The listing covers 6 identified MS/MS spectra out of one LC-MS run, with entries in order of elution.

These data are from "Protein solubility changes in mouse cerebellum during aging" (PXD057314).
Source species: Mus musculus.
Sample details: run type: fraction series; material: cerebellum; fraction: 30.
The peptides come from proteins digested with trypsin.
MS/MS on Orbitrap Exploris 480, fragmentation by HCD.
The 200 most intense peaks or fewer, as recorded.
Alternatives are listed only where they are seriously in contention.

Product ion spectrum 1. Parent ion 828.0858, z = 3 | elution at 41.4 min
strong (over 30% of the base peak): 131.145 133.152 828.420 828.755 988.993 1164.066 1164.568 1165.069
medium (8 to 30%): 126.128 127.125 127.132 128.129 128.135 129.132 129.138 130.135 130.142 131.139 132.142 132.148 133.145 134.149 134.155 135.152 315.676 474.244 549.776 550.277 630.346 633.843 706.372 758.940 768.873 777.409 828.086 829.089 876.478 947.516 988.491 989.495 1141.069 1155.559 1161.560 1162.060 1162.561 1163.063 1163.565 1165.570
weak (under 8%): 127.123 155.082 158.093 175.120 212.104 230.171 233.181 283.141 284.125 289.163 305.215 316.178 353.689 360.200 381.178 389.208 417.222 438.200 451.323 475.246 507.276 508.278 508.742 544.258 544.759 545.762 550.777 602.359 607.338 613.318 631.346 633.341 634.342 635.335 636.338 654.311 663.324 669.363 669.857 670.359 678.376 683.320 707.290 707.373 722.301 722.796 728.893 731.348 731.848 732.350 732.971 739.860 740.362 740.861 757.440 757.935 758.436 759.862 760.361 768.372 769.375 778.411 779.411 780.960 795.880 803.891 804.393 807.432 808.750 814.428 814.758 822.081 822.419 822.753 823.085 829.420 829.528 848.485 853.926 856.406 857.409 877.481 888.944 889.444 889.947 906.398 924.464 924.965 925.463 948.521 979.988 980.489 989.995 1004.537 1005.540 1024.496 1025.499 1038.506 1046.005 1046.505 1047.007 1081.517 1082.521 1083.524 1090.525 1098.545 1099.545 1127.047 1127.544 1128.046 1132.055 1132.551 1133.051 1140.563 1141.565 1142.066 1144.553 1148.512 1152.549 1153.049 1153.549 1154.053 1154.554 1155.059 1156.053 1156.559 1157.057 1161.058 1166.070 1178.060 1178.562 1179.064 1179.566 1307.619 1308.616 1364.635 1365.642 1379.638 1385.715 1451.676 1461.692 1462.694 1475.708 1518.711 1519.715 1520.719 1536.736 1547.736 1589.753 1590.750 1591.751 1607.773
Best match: (+304.21)-SDGAAAVAGPGPEGPAGADRGGAGGR
Estimated probability: 90%
Theoretical neutral mass: 2481.2281 Da
Backbone bonds with an ion: 15 of 25
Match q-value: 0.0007
Assigned peaks:
* 126.128 = reporter
* 127.123 = reporter
* 127.125 = reporter
* 127.132 = reporter
* 128.129 = reporter
* 128.135 = reporter
* 129.132 = reporter
* 129.138 = reporter
* 130.135 = reporter
* 130.142 = reporter
* 131.139 = reporter
* 131.145 = reporter
* 132.142 = reporter
* 132.148 = reporter
* 133.145 = reporter
* 133.152 = reporter
* 134.149 = reporter
* 134.155 = reporter
* 135.152 = reporter
* 155.082 = GP internal
* 158.093 = y1-NH3
* 175.120 = y1
* 212.104 = GPG internal
* 283.141 = AGPG internal
* 284.125 = GPE internal
* 289.163 = y3
* 305.215 = tag ion
* 315.676 = y7^2+
* 316.178 = y7^2+ isotope
* 360.200 = y4
* 381.178 = PGPE internal
* 417.222 = y5
* 438.200 = PGPEG internal
* 474.244 = y6
* 475.246 = y6 isotope
* 507.276 = b2
* 508.278 = b2 isotope
* 549.776 = y13^2+
* 550.277 = y13^2+ isotope
* 550.777 = y13^2+ 2nd isotope
* 607.338 = a4
* 613.318 = y7-NH3
* 630.346 = y7
* 631.346 = y7 isotope
* 635.335 = b4
* 636.338 = b4 isotope
* 654.311 = y15-NH3^2+
* 678.376 = a5
* 706.372 = b5
* 707.373 = b5 isotope
* 731.348 = y17-NH3^2+
* 731.848 = y17-NH3^2+ isotope
* 732.350 = y17-NH3^2+ 2nd isotope
* 739.860 = y17^2+
* 740.362 = y17^2+ isotope
* 740.861 = y17^2+ 2nd isotope
* 759.862 = y18-NH3^2+
* 760.361 = y18-NH3^2+ isotope
* 768.372 = y18^2+
* 768.873 = y18^2+ isotope
* 769.375 = y18^2+ 2nd isotope
* 777.409 = b6
* 778.411 = b6 isotope
* 779.411 = b6 2nd isotope
* 803.891 = y19^2+
* 804.393 = y19^2+ isotope
* 822.081 = parent-H2O^3+
* 822.419 = parent-NH3^3+
* 822.753 = parent-NH3^3+ isotope
* 823.085 = parent-NH3^3+ 2nd isotope
* 828.086 = parent^3+
* 848.485 = a7
* 856.406 = y10-NH3
* 857.409 = y10-NH3 isotope
* 876.478 = b7
* 877.481 = b7 isotope
* 888.944 = y21^2+
* 889.444 = y21^2+ isotope
* 889.947 = y21^2+ 2nd isotope
* 924.464 = y22^2+
* 947.516 = b8
* 948.521 = b8 isotope
* 988.491 = y24^2+
* 988.993 = y24^2+ isotope
* 989.495 = y24^2+ 2nd isotope
* 989.995 = y24^2+ 3rd isotope
* 1004.537 = b9
* 1005.540 = b9 isotope
* 1024.496 = y12-NH3
* 1025.499 = y12-NH3 isotope
* 1046.005 = y25^2+
* 1046.505 = y25^2+ isotope
* 1047.007 = y25^2+ 2nd isotope
* 1081.517 = y13-NH3
* 1082.521 = y13-NH3 isotope
* 1083.524 = y13-NH3 2nd isotope
* 1098.545 = y13
* 1099.545 = y13 isotope
* 1307.619 = y15-NH3
* 1308.616 = y15-NH3 isotope
* 1364.635 = y16-NH3
* 1365.642 = y16-NH3 isotope
* 1461.692 = y17-NH3
* 1462.694 = y17-NH3 isotope
* 1518.711 = y18-NH3
* 1589.753 = y19-NH3
* 1590.750 = y19-NH3 isotope
* 1591.751 = y19-NH3 2nd isotope

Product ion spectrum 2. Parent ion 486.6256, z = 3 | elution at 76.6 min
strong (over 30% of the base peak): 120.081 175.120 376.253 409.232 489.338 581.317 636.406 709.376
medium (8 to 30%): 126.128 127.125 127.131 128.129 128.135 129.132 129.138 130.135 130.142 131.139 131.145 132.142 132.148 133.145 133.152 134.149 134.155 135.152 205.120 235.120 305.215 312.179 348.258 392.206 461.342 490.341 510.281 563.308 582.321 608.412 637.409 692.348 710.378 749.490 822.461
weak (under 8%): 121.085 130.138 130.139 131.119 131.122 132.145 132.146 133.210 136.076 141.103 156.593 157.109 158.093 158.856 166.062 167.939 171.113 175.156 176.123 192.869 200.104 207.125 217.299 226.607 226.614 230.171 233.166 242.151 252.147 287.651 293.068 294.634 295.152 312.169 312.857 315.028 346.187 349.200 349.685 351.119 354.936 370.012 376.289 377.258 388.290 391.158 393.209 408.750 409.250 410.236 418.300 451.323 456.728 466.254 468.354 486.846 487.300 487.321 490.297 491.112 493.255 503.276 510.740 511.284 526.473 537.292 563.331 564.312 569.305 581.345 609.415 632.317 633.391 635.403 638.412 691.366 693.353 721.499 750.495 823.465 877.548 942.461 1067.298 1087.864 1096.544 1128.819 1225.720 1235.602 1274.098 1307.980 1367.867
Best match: (+304.21)-ALFLQATPHR
Estimated probability: 99%
Theoretical neutral mass: 1456.8475 Da
Backbone bonds with an ion: 9 of 9
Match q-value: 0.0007
Assigned peaks:
* 120.081 = Imm-F
* 121.085 = Imm-F isotope
* 126.128 = reporter
* 127.125 = reporter
* 127.131 = reporter
* 128.129 = reporter
* 128.135 = reporter
* 129.132 = reporter
* 129.138 = reporter
* 130.135 = reporter
* 130.138 = reporter
* 130.139 = reporter
* 130.142 = reporter
* 131.139 = reporter
* 131.145 = reporter
* 132.142 = reporter
* 132.145 = reporter
* 132.146 = reporter
* 132.148 = reporter
* 133.145 = reporter
* 133.152 = reporter
* 134.149 = reporter
* 134.155 = reporter
* 135.152 = reporter
* 156.593 = y2^2+
* 157.109 = y1-H2O
* 158.093 = y1-NH3
* 175.120 = y1
* 176.123 = y1 isotope
* 200.104 = QA internal
* 205.120 = y3^2+
* 207.125 = PH-CO internal
* 235.120 = PH internal
* 242.151 = LQ internal
* 295.152 = y2-NH3
* 305.215 = tag ion
* 312.179 = y2
* 346.187 = y6-H2O^2+
* 348.258 = a1
* 376.253 = b1
* 377.258 = b1 isotope
* 392.206 = y3-NH3
* 393.209 = y3-NH3 isotope
* 409.232 = y3
* 410.236 = y3 isotope
* 461.342 = a2
* 489.338 = b2
* 490.341 = b2 isotope
* 493.255 = y4-NH3
* 510.281 = y4
* 511.284 = y4 isotope
* 563.308 = y5-H2O
* 564.312 = y5-H2O isotope
* 581.317 = y5
* 582.321 = y5 isotope
* 608.412 = a3
* 609.415 = a3 isotope
* 636.406 = b3
* 637.409 = b3 isotope
* 638.412 = b3 2nd isotope
* 691.366 = y6-H2O
* 692.348 = y6-NH3
* 693.353 = y6-NH3 isotope
* 709.376 = y6
* 710.378 = y6 isotope
* 721.499 = a4
* 749.490 = b4
* 750.495 = b4 isotope
* 822.461 = y7
* 823.465 = y7 isotope
* 877.548 = b5

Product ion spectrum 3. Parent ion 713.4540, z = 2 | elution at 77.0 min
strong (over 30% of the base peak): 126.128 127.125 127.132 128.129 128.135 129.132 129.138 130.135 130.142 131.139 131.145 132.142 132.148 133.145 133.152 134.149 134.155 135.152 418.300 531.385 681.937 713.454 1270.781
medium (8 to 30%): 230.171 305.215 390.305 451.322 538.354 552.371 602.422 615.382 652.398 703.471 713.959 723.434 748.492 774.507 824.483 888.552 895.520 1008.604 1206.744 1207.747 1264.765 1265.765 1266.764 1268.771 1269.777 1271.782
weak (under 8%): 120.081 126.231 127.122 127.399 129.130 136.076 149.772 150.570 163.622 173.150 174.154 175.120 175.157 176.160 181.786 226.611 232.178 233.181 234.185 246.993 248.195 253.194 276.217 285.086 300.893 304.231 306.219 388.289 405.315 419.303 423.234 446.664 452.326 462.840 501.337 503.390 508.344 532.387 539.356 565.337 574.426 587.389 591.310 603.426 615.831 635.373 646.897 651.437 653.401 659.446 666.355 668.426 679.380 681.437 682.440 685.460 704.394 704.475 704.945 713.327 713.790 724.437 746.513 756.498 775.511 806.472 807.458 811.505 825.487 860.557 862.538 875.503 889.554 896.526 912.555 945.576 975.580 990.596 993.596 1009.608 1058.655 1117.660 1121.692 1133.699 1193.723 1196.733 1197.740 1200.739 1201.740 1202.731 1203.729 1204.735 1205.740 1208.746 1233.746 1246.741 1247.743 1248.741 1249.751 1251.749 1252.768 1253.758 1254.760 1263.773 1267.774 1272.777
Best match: (+304.21)-LLATANSK(+304.21)
Estimated probability: 99%
Theoretical neutral mass: 1424.8848 Da
Backbone bonds with an ion: 7 of 7
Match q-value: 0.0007
Assigned peaks:
* 126.128 = reporter
* 127.122 = reporter
* 127.125 = reporter
* 127.132 = reporter
* 128.129 = reporter
* 128.135 = reporter
* 129.130 = reporter
* 129.132 = reporter
* 129.138 = reporter
* 130.135 = reporter
* 130.142 = reporter
* 131.139 = reporter
* 131.145 = reporter
* 132.142 = reporter
* 132.148 = reporter
* 133.145 = reporter
* 133.152 = reporter
* 134.149 = reporter
* 134.155 = reporter
* 135.152 = reporter
* 305.215 = tag ion
* 306.219 = tag ion isotope
* 390.305 = a1
* 418.300 = b1
* 419.303 = b1 isotope
* 451.322 = y1
* 452.326 = y1 isotope
* 503.390 = a2
* 531.385 = b2
* 532.387 = b2 isotope
* 538.354 = y2
* 539.356 = y2 isotope
* 574.426 = a3
* 602.422 = b3
* 603.426 = b3 isotope
* 635.373 = y3-NH3
* 652.398 = y3
* 653.401 = y3 isotope
* 685.460 = b4-H2O
* 703.471 = b4
* 704.475 = b4 isotope
* 704.945 = parent-NH3^2+
* 713.454 = parent^2+
* 713.959 = parent^2+ isotope
* 723.434 = y4
* 724.437 = y4 isotope
* 746.513 = a5
* 756.498 = b5-H2O
* 774.507 = b5
* 775.511 = b5 isotope
* 806.472 = y5-H2O
* 807.458 = y5-NH3
* 824.483 = y5
* 825.487 = y5 isotope
* 860.557 = a6
* 888.552 = b6
* 889.554 = b6 isotope
* 895.520 = y6
* 896.526 = y6 isotope
* 975.580 = b7
* 990.596 = y7-H2O
* 1008.604 = y7
* 1009.608 = y7 isotope

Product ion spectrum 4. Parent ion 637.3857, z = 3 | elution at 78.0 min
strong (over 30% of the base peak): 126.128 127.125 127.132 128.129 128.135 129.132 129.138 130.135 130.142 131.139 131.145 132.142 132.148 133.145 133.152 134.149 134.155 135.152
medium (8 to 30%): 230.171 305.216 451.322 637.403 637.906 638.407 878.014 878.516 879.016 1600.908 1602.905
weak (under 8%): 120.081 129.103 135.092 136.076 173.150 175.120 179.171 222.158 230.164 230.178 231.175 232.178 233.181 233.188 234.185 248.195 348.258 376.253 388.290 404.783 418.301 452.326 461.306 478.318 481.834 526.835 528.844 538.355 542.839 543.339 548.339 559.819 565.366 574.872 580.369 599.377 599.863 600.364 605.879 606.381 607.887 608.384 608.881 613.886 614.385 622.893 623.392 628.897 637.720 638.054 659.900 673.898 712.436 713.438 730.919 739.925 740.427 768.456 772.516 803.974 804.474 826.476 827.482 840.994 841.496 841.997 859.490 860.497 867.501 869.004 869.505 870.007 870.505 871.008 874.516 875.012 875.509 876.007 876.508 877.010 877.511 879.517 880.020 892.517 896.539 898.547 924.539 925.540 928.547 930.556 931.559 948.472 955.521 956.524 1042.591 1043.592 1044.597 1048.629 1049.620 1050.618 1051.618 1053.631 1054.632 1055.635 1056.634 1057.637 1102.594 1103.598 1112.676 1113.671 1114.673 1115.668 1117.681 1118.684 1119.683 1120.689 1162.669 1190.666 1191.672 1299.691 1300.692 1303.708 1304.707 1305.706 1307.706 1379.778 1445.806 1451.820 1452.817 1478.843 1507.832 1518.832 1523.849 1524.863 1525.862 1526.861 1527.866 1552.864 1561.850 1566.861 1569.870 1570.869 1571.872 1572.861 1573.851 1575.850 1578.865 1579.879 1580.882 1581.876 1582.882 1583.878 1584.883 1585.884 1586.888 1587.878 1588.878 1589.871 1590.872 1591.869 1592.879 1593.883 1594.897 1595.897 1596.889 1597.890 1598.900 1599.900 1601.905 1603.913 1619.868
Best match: (+304.21)-AK(+304.21)FENFNK(+304.21)
Estimated probability: 90%
Theoretical neutral mass: 1909.1243 Da
Backbone bonds with an ion: 7 of 7
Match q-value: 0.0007
Assigned peaks:
* 120.081 = Imm-F
* 126.128 = reporter
* 127.125 = reporter
* 127.132 = reporter
* 128.129 = reporter
* 128.135 = reporter
* 129.132 = reporter
* 129.138 = reporter
* 130.135 = reporter
* 130.142 = reporter
* 131.139 = reporter
* 131.145 = reporter
* 132.142 = reporter
* 132.148 = reporter
* 133.145 = reporter
* 133.152 = reporter
* 134.149 = reporter
* 134.155 = reporter
* 135.152 = reporter
* 305.216 = tag ion
* 348.258 = a1
* 376.253 = b1
* 404.783 = b2^2+
* 451.322 = y1
* 452.326 = y1 isotope
* 478.318 = b3^2+
* 542.839 = b4^2+
* 548.339 = y2-NH3
* 565.366 = y2
* 599.863 = b5^2+
* 712.436 = y3
* 713.438 = y3 isotope
* 826.476 = y4
* 827.482 = y4 isotope
* 955.521 = y5
* 956.524 = y5 isotope
* 1102.594 = y6

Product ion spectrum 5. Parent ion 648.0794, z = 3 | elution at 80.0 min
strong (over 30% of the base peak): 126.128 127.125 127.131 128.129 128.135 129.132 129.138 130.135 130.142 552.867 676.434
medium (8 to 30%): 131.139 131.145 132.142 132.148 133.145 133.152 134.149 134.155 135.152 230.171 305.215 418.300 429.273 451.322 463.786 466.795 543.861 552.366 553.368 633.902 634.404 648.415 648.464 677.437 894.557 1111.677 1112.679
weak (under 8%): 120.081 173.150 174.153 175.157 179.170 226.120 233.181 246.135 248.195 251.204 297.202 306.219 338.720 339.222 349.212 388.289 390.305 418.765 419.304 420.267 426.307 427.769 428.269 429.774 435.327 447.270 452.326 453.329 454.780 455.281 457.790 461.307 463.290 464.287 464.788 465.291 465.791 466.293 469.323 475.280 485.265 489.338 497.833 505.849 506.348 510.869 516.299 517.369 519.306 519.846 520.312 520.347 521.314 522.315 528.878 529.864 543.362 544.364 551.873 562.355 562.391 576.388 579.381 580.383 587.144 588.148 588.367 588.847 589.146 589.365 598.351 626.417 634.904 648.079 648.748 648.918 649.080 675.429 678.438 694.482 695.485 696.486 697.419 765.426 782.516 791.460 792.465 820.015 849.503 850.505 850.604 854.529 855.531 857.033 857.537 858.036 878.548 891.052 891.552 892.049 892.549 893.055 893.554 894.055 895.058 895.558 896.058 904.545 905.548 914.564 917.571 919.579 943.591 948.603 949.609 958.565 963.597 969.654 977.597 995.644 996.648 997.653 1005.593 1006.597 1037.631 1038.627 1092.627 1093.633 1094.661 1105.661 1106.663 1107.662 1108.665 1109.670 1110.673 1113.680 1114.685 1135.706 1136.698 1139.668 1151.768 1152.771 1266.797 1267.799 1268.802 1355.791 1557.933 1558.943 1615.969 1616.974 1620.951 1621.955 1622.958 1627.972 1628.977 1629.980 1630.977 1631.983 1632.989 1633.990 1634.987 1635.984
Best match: (+304.21)-LK(+304.21)STLDPQK(+304.21)
Estimated probability: 99%
Theoretical neutral mass: 1941.2080 Da
Backbone bonds with an ion: 8 of 8
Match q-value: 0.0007
Assigned peaks:
* 126.128 = reporter
* 127.125 = reporter
* 127.131 = reporter
* 128.129 = reporter
* 128.135 = reporter
* 129.132 = reporter
* 129.138 = reporter
* 130.135 = reporter
* 130.142 = reporter
* 131.139 = reporter
* 131.145 = reporter
* 132.142 = reporter
* 132.148 = reporter
* 133.145 = reporter
* 133.152 = reporter
* 134.149 = reporter
* 134.155 = reporter
* 135.152 = reporter
* 305.215 = tag ion
* 306.219 = tag ion isotope
* 338.720 = y3^2+
* 339.222 = y3^2+ isotope
* 390.305 = a1
* 418.300 = b1
* 419.304 = b1 isotope
* 451.322 = y1
* 452.326 = y1 isotope
* 453.329 = y1 2nd isotope
* 469.323 = b3^2+
* 519.846 = b4^2+
* 520.347 = b4^2+ isotope
* 562.355 = y2-NH3
* 576.388 = b5^2+
* 579.381 = y2
* 580.383 = y2 isotope
* 633.902 = b6^2+
* 634.404 = b6^2+ isotope
* 634.904 = b6^2+ 2nd isotope
* 648.079 = parent^3+
* 676.434 = y3
* 677.437 = y3 isotope
* 678.438 = y3 2nd isotope
* 791.460 = y4
* 792.465 = y4 isotope
* 850.604 = b2
* 904.545 = y5
* 905.548 = y5 isotope
* 1005.593 = y6
* 1006.597 = y6 isotope
* 1092.627 = y7
* 1093.633 = y7 isotope
* 1151.768 = b5
* 1152.771 = b5 isotope
* 1266.797 = b6
* 1267.799 = b6 isotope
* 1268.802 = b6 2nd isotope

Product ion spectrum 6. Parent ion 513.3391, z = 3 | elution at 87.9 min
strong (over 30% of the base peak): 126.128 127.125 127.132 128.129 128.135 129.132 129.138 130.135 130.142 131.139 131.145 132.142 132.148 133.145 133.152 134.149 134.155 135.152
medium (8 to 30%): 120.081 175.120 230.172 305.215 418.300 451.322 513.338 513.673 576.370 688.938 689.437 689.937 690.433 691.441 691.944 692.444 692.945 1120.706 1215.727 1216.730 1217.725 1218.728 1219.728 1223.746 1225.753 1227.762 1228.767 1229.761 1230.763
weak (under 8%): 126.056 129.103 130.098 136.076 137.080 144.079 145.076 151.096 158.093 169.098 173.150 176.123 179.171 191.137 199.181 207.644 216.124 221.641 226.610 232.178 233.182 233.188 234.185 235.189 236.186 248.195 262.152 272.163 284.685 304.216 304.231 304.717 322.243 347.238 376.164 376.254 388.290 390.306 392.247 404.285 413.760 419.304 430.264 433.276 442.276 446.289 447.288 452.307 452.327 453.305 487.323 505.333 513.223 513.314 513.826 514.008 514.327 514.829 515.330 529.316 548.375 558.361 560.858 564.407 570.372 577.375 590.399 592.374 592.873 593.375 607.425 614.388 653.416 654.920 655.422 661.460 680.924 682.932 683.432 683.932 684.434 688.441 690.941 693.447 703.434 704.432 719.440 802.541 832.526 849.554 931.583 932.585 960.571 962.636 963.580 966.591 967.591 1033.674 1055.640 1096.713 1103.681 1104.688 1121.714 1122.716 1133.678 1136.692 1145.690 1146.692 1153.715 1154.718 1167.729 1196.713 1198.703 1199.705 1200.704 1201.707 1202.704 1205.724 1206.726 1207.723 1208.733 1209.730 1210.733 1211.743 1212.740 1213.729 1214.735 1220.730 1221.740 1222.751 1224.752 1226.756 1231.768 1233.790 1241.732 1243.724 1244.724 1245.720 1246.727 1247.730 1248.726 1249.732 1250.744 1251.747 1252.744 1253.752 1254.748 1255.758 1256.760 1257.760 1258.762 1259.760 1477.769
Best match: (+304.21)-ISAIIEK(+304.21)R
Estimated probability: 99%
Theoretical neutral mass: 1536.9849 Da
Backbone bonds with an ion: 7 of 7
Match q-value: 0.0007
Assigned peaks:
* 126.128 = reporter
* 127.125 = reporter
* 127.132 = reporter
* 128.129 = reporter
* 128.135 = reporter
* 129.132 = reporter
* 129.138 = reporter
* 130.135 = reporter
* 130.142 = reporter
* 131.139 = reporter
* 131.145 = reporter
* 132.142 = reporter
* 132.148 = reporter
* 133.145 = reporter
* 133.152 = reporter
* 134.149 = reporter
* 134.155 = reporter
* 135.152 = reporter
* 158.093 = y1-NH3
* 175.120 = y1
* 176.123 = y1 isotope
* 272.163 = SAI internal
* 304.216 = y2^2+
* 304.717 = y2^2+ isotope
* 305.215 = tag ion
* 390.306 = a1
* 418.300 = b1
* 419.304 = b1 isotope
* 487.323 = b2-H2O
* 505.333 = b2
* 513.338 = parent^3+
* 513.673 = parent^3+ isotope
* 514.008 = parent^3+ 2nd isotope
* 548.375 = a3
* 558.361 = b3-H2O
* 560.858 = y7^2+
* 576.370 = b3
* 577.375 = b3 isotope
* 590.399 = y2-NH3
* 607.425 = y2
* 719.440 = y3-NH3
* 802.541 = b5
* 832.526 = y4-NH3
* 849.554 = y4
* 931.583 = b6
* 932.585 = b6 isotope
* 962.636 = y5
* 1033.674 = y6
* 1103.681 = y7-NH3
* 1104.688 = y7-NH3 isotope
* 1120.706 = y7
* 1121.714 = y7 isotope
* 1122.716 = y7 2nd isotope